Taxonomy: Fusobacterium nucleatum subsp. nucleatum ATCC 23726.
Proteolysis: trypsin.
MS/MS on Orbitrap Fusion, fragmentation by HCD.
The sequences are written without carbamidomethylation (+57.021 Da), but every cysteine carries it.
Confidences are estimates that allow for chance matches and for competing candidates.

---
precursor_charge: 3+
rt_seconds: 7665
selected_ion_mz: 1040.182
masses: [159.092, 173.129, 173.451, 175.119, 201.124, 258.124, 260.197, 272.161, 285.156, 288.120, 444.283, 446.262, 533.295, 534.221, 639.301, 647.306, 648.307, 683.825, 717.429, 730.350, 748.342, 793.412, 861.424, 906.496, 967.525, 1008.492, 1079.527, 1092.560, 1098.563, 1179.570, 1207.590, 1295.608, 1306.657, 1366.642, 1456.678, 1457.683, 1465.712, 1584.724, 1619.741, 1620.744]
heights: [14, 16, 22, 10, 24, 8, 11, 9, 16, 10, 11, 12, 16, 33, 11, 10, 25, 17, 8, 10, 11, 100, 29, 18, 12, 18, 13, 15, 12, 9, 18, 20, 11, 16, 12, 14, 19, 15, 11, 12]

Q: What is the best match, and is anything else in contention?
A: FNRDTNIFATDAVIAYVN[Deamidated]GEIPYSADLK 0.99

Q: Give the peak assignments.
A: 793.412 y7, 534.221 internal PYSAD, 861.424 b7, 648.307 b11++, 1295.608 b11, 1465.712 b13, 1207.590 y11, 1008.492 b8, 906.496 y8, 683.825 b12++, 1366.642 b12, 533.295 y5, 1092.560 y10, 1079.527 b9, 446.262 y4, 639.301 b11-H2O++, 1306.657 y12, 748.342 b6, 260.197 y2, 647.306 internal PYSADL, 288.120 internal ATD, 258.124 b4-H2O++

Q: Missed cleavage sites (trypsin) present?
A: 1 skipped, after R3.

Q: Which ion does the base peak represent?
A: m/z 793.412 corresponds to y7, i.e. the last 7 residues (PYSADLK), charge 1+.

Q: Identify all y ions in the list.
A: y2, y4, y5, y7, y8, y10, y11 and y12.